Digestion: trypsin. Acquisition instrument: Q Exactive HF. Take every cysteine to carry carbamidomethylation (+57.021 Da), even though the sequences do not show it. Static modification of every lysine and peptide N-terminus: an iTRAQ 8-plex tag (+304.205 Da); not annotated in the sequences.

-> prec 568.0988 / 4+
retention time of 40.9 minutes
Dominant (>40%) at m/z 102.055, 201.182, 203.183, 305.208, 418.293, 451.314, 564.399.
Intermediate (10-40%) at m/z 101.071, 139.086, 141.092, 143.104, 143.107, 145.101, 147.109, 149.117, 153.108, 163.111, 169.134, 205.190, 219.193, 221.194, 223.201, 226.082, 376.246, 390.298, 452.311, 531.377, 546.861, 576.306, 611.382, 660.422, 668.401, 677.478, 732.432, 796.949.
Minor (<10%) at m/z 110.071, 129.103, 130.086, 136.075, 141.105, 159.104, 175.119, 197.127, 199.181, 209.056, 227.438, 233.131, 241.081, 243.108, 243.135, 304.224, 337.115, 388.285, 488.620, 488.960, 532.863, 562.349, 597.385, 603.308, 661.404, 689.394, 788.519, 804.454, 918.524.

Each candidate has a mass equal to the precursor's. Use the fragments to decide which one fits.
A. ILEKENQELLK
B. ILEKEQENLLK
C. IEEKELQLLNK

Result: A, ILEKENQELLK. Ion types: b and y; matched: 11 for A, 9 for B and 2 for C.

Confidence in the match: 99%
Peak annotations:
101.071: Imm-Q
102.055: Imm-E
305.208: whole tag
390.298: a1
418.293: b1
451.314: y1
531.377: b2
546.861: b4²⁺
564.399: y2
611.382: b5²⁺
660.422: b3
668.401: b6²⁺
677.478: y3
732.432: b7²⁺
788.519: y4-H2O
796.949: b8²⁺